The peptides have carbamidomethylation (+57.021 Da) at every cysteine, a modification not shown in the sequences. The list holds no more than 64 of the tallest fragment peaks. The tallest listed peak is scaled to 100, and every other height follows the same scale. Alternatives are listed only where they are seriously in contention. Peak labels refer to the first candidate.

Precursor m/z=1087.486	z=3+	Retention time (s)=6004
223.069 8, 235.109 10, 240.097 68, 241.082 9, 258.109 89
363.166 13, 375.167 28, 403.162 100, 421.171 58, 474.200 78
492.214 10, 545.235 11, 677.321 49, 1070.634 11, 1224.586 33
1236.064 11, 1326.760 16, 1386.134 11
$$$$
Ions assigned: y5 (677.32) | y9 (1224.59) | b2 (258.11) | b3 (421.17) | b4 (492.21) | b2-H2O (240.10) | b2-NH3 (241.08) | b3-H2O (403.16) | b4-H2O (474.20) | b5-H2O (545.24) | internal-YA (235.11) | internal-QYA (363.17)
ID: EQYAADITYGTNNEFGFDYLRDNMAWR (prob. 0.60)
Neutral mass: 3259.436 Da

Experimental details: The sample under study is from Microbacterium sp. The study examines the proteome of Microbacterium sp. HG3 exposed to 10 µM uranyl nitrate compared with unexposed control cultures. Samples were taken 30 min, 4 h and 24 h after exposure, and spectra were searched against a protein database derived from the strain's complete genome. Conditions of this sample: strain: HG3. Protease: trypsin. Instrument = Q Exactive HF.